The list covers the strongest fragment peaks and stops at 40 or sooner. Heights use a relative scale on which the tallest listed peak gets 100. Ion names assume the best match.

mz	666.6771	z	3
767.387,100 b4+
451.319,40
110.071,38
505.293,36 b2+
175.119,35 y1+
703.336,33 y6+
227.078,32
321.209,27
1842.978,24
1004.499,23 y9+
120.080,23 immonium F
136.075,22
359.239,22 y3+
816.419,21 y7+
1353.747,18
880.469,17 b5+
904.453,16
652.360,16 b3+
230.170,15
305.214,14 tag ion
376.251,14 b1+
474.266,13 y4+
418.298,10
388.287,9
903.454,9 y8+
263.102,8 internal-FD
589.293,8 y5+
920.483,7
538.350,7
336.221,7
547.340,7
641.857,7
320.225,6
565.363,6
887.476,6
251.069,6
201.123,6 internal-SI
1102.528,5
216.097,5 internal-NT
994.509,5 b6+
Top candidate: (tmtpro)-AEFDLNTSINDDAIR
Posterior probability: 99%
Could also be: none close
Chemical formula: C79[13C]7H137N21[15N]2O31; Calculated monoisotopic mass: 1997.0026 Da; Error: +3.4 ppm; Explained intensity: 56%; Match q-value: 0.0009

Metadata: For digestion, trypsin was used. Mass spectrometer: Orbitrap Exploris 480. Fragment m/z values are singly charged equivalents where a charge could be assigned, and as recorded otherwise.